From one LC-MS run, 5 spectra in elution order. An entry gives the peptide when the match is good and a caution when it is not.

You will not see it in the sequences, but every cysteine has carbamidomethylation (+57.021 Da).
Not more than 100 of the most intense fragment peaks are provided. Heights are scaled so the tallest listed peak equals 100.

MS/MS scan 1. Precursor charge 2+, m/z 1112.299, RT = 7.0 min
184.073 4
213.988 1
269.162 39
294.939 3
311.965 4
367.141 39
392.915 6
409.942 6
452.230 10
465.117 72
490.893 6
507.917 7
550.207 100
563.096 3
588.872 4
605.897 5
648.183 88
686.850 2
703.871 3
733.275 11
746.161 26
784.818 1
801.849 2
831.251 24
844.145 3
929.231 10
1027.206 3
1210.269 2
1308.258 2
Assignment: unidentified

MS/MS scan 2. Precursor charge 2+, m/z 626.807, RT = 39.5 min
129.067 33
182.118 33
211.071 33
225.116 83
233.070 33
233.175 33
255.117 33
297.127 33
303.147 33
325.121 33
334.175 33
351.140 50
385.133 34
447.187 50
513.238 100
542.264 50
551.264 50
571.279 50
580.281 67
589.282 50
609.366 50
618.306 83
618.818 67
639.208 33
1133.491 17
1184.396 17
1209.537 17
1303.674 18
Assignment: no confident match

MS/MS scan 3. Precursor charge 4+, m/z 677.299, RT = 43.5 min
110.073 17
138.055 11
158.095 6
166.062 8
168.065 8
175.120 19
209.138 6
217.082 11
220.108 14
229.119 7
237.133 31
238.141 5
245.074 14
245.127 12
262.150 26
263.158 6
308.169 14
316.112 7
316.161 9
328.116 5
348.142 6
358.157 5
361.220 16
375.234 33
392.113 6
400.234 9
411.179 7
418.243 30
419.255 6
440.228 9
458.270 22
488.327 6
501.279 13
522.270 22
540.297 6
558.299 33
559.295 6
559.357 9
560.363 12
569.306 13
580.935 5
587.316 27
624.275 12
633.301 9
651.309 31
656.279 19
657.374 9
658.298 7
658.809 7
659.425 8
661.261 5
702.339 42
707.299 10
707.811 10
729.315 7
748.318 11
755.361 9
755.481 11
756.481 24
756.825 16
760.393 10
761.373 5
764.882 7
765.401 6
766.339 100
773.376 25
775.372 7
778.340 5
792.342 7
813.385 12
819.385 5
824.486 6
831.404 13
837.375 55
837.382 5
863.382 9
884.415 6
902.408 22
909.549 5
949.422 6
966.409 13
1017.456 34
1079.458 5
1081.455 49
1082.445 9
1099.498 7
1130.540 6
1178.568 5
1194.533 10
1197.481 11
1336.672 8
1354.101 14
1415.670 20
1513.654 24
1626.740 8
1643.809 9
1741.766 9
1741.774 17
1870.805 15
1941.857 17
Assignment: no peptide assigned

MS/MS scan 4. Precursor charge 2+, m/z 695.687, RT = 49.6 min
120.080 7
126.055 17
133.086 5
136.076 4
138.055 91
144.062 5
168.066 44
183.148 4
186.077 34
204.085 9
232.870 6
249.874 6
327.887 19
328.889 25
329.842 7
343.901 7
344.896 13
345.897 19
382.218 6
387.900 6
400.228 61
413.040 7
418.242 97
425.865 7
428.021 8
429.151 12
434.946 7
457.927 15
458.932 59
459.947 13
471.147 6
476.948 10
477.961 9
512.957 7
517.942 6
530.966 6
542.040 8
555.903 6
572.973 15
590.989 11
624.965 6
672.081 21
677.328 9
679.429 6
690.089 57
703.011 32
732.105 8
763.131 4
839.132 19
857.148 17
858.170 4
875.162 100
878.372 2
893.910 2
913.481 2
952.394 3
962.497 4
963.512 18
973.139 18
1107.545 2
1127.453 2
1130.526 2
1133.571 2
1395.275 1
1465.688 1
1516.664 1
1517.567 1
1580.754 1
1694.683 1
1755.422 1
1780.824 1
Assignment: no reliable match

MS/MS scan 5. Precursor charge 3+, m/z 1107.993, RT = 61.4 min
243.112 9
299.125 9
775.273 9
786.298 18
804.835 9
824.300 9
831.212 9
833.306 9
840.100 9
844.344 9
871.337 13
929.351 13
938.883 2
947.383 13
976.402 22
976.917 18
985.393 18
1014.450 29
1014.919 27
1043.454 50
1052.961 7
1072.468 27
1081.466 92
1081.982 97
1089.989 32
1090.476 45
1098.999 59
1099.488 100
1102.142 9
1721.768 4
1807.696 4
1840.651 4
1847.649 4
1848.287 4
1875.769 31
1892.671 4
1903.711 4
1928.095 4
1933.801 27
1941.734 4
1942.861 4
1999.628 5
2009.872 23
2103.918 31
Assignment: none found

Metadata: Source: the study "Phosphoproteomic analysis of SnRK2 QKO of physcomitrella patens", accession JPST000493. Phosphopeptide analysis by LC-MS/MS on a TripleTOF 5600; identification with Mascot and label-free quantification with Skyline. Sample details: organism: Physcomitrella patens. Protein cleavage by trypsin. Data acquired on TripleTOF 5600.